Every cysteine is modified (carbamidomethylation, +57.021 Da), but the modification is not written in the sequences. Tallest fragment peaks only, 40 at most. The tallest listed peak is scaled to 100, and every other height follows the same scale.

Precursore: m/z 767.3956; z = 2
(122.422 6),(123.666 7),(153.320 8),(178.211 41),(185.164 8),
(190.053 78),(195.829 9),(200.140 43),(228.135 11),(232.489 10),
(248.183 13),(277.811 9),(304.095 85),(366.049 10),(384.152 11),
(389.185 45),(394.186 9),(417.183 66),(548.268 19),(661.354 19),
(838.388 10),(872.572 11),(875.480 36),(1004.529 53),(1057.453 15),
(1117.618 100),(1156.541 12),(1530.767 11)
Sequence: [+42.0106]-M[+15.9949]NILETLINASEK
Estimated confidence: 99%
Close rivals: none close
Elemental formula: C65H112N16O24S
Theoretical neutral mass: 1532.7756 Da
Cleavages seen: 7 of 12
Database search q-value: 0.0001
Source protein: Inositol polyphosphate 1-phosphatase (LOC113500690, A0A7E5W9K2)
Organism: Trichoplusia ni
Identified fragments:
548.27: y(5)
661.35: y(6) +I
875.48: y(8) +TL
1004.53: y(9) +E
1117.62: y(10) +L
190.05: b(1) +[+42.0106]-M[+15.9949]
304.10: b(2) +N
417.18: b(3) +I
389.19: a(3)
200.14: internal-NI-CO
228.14: internal-NI

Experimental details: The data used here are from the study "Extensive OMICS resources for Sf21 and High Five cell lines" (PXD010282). The study covers Spodoptera frugiperda and Trichoplusia ni. Experimental condition: strain: High Five; material: cells; extract: tryptic peptides, high pH reversed-phase prefractionated; method: MaxQuant Andromeda peak list, HCD FTMS. Proteolysis: trypsin. Processing: isotope clusters collapsed and converted to charge 1; other peaks left as measured.